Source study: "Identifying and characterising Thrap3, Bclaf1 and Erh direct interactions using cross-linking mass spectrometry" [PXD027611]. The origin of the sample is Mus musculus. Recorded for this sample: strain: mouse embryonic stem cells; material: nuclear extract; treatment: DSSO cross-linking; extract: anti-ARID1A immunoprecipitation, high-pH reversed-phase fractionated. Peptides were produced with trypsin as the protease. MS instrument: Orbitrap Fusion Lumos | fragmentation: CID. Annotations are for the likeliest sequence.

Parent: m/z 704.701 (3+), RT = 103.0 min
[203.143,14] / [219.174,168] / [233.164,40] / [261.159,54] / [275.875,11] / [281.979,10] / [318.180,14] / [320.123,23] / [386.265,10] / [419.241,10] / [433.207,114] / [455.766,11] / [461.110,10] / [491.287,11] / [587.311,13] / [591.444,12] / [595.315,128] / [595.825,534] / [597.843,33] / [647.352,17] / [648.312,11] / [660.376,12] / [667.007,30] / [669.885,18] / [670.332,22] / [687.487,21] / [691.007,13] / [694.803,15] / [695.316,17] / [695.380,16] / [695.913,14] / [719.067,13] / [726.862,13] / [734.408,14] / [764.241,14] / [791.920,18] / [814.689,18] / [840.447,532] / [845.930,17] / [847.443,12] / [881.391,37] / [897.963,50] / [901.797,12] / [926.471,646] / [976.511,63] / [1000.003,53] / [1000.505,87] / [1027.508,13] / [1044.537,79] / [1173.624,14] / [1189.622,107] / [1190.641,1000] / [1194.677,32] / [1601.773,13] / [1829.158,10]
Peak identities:
- a2, 233.164
- b2, 261.159
- b3, 318.180
- int. FGD, 320.123
- y3, 419.241
- b4, 433.207
- y7++, 455.766
- y8++, 491.287
- y5, 660.376
- y17+++, 667.007
- y11++, 669.885
- b13++, 726.862
- y12++, 734.408
- y13++, 791.920
- y14++, 840.447
- b15++, 847.443
- y15++, 897.963
- y16++, 926.471
- y17++, 1000.003
- y17++ iso1, 1000.505
Suggested sequence: LFGDPDEFPLAHLLQPFR
Confidence: secure
Other possibilities: nothing close
Formula: C101H146N24O26
Calculated monoisotopic mass: 2111.0840 Da
Explained intensity: 41%
Stretches of unproven order: F8-L10, H12-L13, L14-Q15, P16-R18